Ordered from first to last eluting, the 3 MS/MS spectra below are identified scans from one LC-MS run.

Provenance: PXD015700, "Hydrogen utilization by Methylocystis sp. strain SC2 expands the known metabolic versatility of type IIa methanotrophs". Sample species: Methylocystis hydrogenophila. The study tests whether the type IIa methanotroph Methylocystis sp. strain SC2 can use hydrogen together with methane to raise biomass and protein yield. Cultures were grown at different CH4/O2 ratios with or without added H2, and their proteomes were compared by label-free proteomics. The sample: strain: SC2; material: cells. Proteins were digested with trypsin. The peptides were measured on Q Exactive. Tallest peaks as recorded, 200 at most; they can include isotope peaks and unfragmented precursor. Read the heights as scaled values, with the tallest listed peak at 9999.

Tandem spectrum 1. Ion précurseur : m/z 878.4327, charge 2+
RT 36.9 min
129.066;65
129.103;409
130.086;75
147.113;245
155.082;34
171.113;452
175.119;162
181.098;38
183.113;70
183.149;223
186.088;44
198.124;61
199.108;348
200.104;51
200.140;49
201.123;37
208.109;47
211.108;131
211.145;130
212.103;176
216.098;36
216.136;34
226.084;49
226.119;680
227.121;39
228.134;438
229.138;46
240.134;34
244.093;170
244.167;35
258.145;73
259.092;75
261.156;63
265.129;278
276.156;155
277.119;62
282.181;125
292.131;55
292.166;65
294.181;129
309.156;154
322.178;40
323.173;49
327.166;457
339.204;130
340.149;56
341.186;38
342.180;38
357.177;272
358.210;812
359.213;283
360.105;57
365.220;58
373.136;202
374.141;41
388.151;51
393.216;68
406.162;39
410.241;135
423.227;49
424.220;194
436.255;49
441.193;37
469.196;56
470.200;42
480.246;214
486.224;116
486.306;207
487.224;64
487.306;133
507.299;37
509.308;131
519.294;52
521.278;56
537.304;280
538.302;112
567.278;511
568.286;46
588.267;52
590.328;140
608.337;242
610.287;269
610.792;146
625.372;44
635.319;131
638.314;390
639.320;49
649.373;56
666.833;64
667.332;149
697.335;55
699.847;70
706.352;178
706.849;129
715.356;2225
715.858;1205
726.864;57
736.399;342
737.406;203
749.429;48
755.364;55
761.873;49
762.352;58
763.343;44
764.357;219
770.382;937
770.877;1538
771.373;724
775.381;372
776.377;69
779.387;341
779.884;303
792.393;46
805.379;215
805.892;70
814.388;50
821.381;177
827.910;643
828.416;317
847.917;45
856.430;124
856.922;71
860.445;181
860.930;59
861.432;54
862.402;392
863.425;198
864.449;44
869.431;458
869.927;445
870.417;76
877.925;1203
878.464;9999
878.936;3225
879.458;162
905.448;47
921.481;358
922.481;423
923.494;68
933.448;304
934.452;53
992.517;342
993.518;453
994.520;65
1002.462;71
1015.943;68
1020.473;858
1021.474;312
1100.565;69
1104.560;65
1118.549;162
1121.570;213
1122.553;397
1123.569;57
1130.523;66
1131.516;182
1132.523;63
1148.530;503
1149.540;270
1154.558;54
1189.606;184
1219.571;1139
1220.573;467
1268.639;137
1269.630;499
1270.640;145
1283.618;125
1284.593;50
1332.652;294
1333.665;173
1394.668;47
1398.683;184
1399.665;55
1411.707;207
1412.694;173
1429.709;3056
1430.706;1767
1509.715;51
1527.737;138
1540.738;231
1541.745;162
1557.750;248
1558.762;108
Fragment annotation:
* 147.113 = y1 +K
* 276.156 = y2 +E
* 423.227 = y3 +F
* 480.246 = y4 +G
* 567.278 = y5 +S
* 638.314 = y6 +A
* 775.381 = y7 +H
* 862.402 = y8 +S
* 933.448 = y9 +A
* 1020.473 = y10 +S
* 1148.530 = y11 +Q
* 1219.571 = y12 +A
* 610.287 = y12++
* 1332.652 = y13 +I
* 666.833 = y13++
* 1429.709 = y14 +P
* 715.356 = y14++
* 1557.750 = y15 +Q
* 779.387 = y15++
* 827.910 = y16++ +P
* 199.108 = b2 +TP
* 327.166 = b3 +Q
* 424.220 = b4 +P
* 537.304 = b5 +I
* 608.337 = b6 +A
* 736.399 = b7 +Q
* 1118.549 = b11
* 1189.606 = b12 +A
* 667.332 = b14++ +SG
* 805.379 = b16++ +FE
* 129.103 = y1-H2O
* 130.086 = y1-NH3
* 258.145 = y2-H2O
* 1002.462 = y10-H2O
* 1130.523 = y11-H2O
* 1131.516 = y11-NH3
* 1411.707 = y14-H2O
* 706.352 = y14-H2O++
* 1540.738 = y15-NH3
* 770.382 = y15-H2O++
* 770.877 = y15-NH3++
* 181.098 = b2-H2O
* 309.156 = b3-H2O
* 519.294 = b5-H2O
* 590.328 = b6-H2O
* 1100.565 = b11-H2O
* 171.113 = a2
* 509.308 = a5
* 869.431 = precursor-H2O++
* 183.149 = internal PI-CO
* 198.124 = internal PQ-CO
* 200.104 = internal AQ
* 211.145 = internal PI
* 216.098 = internal QS
* 226.119 = internal PQ
* 277.119 = internal FE
* 282.181 = internal PIA
* 292.131 = internal SGF
* 323.173 = internal PQP
* 339.204 = internal QPI
* 410.241 = internal QPIA
* 436.255 = internal PQPI
* 227.121 = internal PQ isotope
* 538.302 = b5 isotope
* 568.286 = y5 isotope
* 610.792 = y12++ isotope
* 639.320 = y6 isotope
* 706.849 = y14-H2O++ isotope
* 715.858 = y14++ isotope
* 737.406 = b7 isotope
* 771.373 = y15-NH3++ isotope
* 776.377 = y7 isotope
* 779.884 = y15++ isotope
* 828.416 = y16++ isotope
* 869.927 = precursor-H2O++ isotope
* 934.452 = y9 isotope
* 1021.474 = y10 isotope
* 1132.523 = y11-NH3 isotope
* 1149.540 = y11 isotope
* 1220.573 = y12 isotope
* 1333.665 = y13 isotope
* 1430.706 = y14 isotope
* 1541.745 = y15-NH3 isotope
* 1558.762 = y15 isotope
Peptide: TPQPIAQSASHASGFEK
Match probability: 99%
Chemical formula: C76H118N22O26
Backbone bonds with an ion: 16 of 16
Observed mass: 1754.851 Da

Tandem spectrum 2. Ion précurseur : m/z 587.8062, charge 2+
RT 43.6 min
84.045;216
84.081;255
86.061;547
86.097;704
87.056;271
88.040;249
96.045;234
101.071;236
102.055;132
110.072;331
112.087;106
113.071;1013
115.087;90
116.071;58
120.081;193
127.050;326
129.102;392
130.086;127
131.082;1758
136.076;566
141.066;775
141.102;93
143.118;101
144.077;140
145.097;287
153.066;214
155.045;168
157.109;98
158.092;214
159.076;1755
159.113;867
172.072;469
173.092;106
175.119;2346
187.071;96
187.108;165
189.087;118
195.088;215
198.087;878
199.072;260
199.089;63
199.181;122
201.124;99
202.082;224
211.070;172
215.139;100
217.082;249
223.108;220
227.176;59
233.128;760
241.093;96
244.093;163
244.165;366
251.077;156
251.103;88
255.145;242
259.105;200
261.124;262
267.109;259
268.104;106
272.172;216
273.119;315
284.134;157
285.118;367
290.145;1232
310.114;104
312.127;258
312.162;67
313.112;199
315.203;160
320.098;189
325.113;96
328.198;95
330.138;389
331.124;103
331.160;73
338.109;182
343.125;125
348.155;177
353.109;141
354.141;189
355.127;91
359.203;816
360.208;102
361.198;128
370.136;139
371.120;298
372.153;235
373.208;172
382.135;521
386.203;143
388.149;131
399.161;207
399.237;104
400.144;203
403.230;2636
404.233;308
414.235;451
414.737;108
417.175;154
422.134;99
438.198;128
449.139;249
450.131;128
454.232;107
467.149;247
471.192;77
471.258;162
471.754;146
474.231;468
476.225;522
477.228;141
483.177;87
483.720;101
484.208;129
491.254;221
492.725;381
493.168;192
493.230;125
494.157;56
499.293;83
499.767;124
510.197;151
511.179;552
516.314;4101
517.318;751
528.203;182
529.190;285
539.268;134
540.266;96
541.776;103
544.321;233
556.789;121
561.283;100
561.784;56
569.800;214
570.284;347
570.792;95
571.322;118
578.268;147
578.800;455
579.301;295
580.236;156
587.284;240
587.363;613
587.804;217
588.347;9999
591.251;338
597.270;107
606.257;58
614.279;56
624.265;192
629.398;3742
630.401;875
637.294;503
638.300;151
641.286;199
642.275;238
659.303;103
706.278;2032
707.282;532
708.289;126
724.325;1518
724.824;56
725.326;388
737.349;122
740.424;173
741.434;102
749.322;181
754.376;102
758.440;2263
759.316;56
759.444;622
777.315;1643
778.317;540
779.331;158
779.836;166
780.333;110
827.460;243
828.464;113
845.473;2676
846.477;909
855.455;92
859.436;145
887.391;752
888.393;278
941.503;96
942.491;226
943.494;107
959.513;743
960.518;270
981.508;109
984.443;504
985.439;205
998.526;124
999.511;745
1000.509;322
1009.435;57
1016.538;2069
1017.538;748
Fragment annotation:
* 175.119 = y1 +R
* 290.145 = y2 +D
* 403.230 = y3 +L
* 516.314 = y4 +I
* 629.398 = y5 +I
* 315.203 = y5++
* 758.440 = y6 +E
* 845.473 = y7 +S
* 959.513 = y8 +N
* 1016.538 = y9 +G
* 159.076 = b2 +GT
* 330.138 = b4 +GN
* 417.175 = b5 +S
* 659.303 = b7 +EI
* 157.109 = y1-H2O
* 158.092 = y1-NH3
* 273.119 = y2-NH3
* 386.203 = y3-NH3
* 740.424 = y6-H2O
* 827.460 = y7-H2O
* 414.235 = y7-H2O++
* 941.503 = y8-H2O
* 942.491 = y8-NH3
* 471.258 = y8-H2O++
* 998.526 = y9-H2O
* 999.511 = y9-NH3
* 499.767 = y9-H2O++
* 141.066 = b2-H2O
* 198.087 = b3-H2O
* 312.127 = b4-H2O
* 313.112 = b4-NH3
* 399.161 = b5-H2O
* 400.144 = b5-NH3
* 528.203 = b6-H2O
* 529.190 = b6-NH3
* 641.286 = b7-H2O
* 642.275 = b7-NH3
* 754.376 = b8-H2O
* 131.082 = a2
* 578.800 = precursor-H2O++
* 587.804 = precursor++
* 144.077 = internal GN-CO
* 172.072 = internal GN
* 189.087 = internal SE-CO
* 199.072 = internal SE-H2O
* 199.181 = internal II-CO
* 202.082 = internal NS
* 217.082 = internal SE
* 227.176 = internal II
* 241.093 = internal GNS-H2O
* 259.105 = internal GNS
* 331.124 = internal NSE
* 388.149 = internal GNSE
* 84.045 = E-H2O immonium
* 86.097 = L/I immonium
* 87.056 = N immonium
* 88.040 = D immonium
* 102.055 = E immonium
* 112.087 = R-NH3 immonium
* 199.089 = b3-H2O isotope
* 404.233 = y3 isotope
* 414.737 = y7-H2O++ isotope
* 517.318 = y4 isotope
* 579.301 = precursor-H2O++ isotope
* 630.401 = y5 isotope
* 741.434 = y6-H2O isotope
* 759.444 = y6 isotope
* 828.464 = y7-H2O isotope
* 846.477 = y7 isotope
* 943.494 = y8-NH3 isotope
* 960.518 = y8 isotope
* 1000.509 = y9-NH3 isotope
* 1017.538 = y9 isotope
Peptide: GTGNSEIILDR
Match probability: 99%
Chemical formula: C48H83N15O19
Backbone bonds with an ion: 9 of 10
Observed mass: 1173.598 Da
Probably co-isolated: RGFDDDAPYSYDSPR (3+, m/z 587.59): y2 272.172, y3 359.203, b3 361.198, y4 474.231, b4 476.225, b5 591.251, y5 637.294, b6 706.278, y6 724.325, b7 777.315, y7 887.391, y8 984.443

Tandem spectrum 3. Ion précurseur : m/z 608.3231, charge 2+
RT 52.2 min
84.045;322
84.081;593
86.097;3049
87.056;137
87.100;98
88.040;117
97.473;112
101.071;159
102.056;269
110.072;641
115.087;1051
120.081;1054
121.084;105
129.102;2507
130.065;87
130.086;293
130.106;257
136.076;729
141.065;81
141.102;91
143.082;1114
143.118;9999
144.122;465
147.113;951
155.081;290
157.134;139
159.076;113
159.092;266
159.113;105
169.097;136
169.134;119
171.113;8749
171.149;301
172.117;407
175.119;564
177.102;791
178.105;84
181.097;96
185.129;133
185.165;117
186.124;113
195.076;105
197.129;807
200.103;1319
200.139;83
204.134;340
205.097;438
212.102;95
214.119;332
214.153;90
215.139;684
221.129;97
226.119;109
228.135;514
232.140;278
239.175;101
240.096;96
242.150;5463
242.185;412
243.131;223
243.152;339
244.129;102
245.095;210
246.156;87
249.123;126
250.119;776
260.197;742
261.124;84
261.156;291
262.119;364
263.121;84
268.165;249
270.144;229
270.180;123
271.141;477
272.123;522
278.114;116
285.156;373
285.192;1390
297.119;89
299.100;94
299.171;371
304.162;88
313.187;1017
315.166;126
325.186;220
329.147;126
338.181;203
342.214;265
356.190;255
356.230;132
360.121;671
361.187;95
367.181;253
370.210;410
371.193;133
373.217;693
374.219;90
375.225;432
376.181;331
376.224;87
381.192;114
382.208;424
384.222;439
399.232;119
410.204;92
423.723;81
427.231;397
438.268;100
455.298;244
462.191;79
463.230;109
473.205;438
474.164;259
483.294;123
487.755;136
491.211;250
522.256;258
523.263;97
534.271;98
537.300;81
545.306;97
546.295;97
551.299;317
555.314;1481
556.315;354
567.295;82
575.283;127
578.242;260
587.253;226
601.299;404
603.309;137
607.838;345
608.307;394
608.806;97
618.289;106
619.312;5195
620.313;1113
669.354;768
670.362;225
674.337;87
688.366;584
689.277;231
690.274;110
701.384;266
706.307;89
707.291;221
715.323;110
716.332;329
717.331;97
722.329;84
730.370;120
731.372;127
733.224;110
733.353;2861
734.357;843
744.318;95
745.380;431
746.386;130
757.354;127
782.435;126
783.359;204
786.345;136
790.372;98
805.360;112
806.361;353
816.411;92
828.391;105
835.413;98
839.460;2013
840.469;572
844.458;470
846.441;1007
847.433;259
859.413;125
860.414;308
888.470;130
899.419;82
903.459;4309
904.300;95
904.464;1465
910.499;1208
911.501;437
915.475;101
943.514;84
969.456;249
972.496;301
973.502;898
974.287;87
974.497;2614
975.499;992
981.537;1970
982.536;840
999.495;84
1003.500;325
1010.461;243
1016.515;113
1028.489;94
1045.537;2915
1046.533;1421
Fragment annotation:
* 147.113 = y1 +K
* 260.197 = y2 +L
* 375.225 = y3 +D
* 522.256 = y4 +M(ox)
* 619.312 = y5 +P
* 733.353 = y6 +N
* 367.181 = y6++
* 846.441 = y7 +L
* 423.723 = y7++
* 903.459 = y8 +G
* 974.497 = y9 +A
* 487.755 = y9++
* 1045.537 = y10 +A
* 171.113 = b2 +AV
* 242.150 = b3 +A
* 313.187 = b4 +A
* 370.210 = b5 +G
* 483.294 = b6 +L
* 129.102 = y1-H2O
* 130.086 = y1-NH3
* 242.185 = y2-H2O
* 555.314 = y5-CH4SO
* 601.299 = y5-H2O
* 669.354 = y6-CH4SO
* 716.332 = y6-NH3
* 839.460 = y8-CH4SO
* 910.499 = y9-CH4SO
* 981.537 = y10-CH4SO
* 143.118 = a2
* 214.153 = a3
* 285.192 = a4
* 342.214 = a5
* 455.298 = a6
* 115.087 = internal AA-CO
* 143.082 = internal AA
* 200.103 = internal AAG
* 200.139 = internal LN-CO
* 212.102 = internal NP
* 228.135 = internal LN
* 245.095 = internal PM(ox)
* 285.156 = internal GLN
* 299.171 = internal VAAG
* 325.186 = internal LNP
* 356.190 = internal AGLN
* 360.121 = internal PM(ox)D
* 382.208 = internal GLNP
* 473.205 = internal PM(ox)DL
* 474.164 = internal NPM(ox)D
* 84.081 = K-NH3 immonium
* 86.097 = L/I immonium
* 87.056 = N immonium
* 88.040 = D immonium
* 87.100 = L/I immonium isotope
* 130.106 = y1-H2O isotope
* 144.122 = a2 isotope
* 172.117 = b2 isotope
* 243.152 = b3 isotope
* 376.224 = y3 isotope
* 523.263 = y4 isotope
* 556.315 = y5-CH4SO isotope
* 620.313 = y5 isotope
* 670.362 = y6-CH4SO isotope
* 717.331 = y6-NH3 isotope
* 734.357 = y6 isotope
* 840.469 = y8-CH4SO isotope
* 904.464 = y8 isotope
* 911.501 = y9-CH4SO isotope
* 975.499 = y9 isotope
* 982.536 = y10-CH4SO isotope
* 1046.533 = y10 isotope
Peptide: AVAAGLNPM(ox)DLK
Match probability: 99%
Chemical formula: C52H90N14O17S
Backbone bonds with an ion: 10 of 11
Observed mass: 1214.632 Da